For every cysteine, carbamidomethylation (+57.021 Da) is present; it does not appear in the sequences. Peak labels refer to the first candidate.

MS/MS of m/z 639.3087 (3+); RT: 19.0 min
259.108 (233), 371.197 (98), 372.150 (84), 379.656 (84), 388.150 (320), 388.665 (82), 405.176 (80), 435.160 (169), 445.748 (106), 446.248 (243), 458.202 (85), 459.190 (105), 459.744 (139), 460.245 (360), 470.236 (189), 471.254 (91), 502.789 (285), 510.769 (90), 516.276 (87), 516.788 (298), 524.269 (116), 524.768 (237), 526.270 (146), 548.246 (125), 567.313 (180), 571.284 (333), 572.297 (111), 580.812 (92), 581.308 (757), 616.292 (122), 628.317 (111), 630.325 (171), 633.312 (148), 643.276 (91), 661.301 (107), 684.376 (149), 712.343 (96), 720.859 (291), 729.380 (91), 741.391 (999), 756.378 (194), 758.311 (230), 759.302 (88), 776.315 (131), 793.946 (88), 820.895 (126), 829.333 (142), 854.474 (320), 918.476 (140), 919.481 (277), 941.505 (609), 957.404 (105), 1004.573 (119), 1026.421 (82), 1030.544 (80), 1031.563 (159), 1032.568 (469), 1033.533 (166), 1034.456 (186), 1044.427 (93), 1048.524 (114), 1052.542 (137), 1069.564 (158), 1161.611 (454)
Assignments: 741.39 (y7); 941.51 (y9); 571.28 (y5); 388.15 (b3-NH3); 854.47 (y8); 720.86 (y14^2); 259.11 (b2-NH3); 758.31 (b7-H2O); 756.38 (y15^2); 470.24 (y4); 1069.56 (y10); 633.31 (precursor-H2O^3); 1052.54 (y10-NH3); 776.32 (b7); 820.90 (b16^2); 628.32 (y12^2); 661.30 (b6); 459.19 (b4-NH3); 957.40 (b9-H2O); 371.20 (y7^2); 712.34 (y14-NH3^2); 471.25 (y9^2); 759.30 (b7-NH3); 458.20 (b4-H2O); 372.15 (int AGQD); 405.18 (b3)
Possible identities:
1) QFEAGQDAQSLGLTGHEK - 99%
Bonds covered: 11 of 17
From protein: Aconitate hydratase (acnA, Q1DCK3)
Protein's organism: Myxococcus xanthus
Neutral mass: 1914.904 Da
Cleavage: one end was not made by the enzyme

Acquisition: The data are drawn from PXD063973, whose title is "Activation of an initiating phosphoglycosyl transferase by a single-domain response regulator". Organism of origin: Myxococcus xanthus DK 1622. Conditions of this sample: strain: DK1622 background; material: cells. Proteins were proteolysed with trypsin. Spectra were acquired by HCD fragmentation; the instrument was Orbitrap Exploris 480.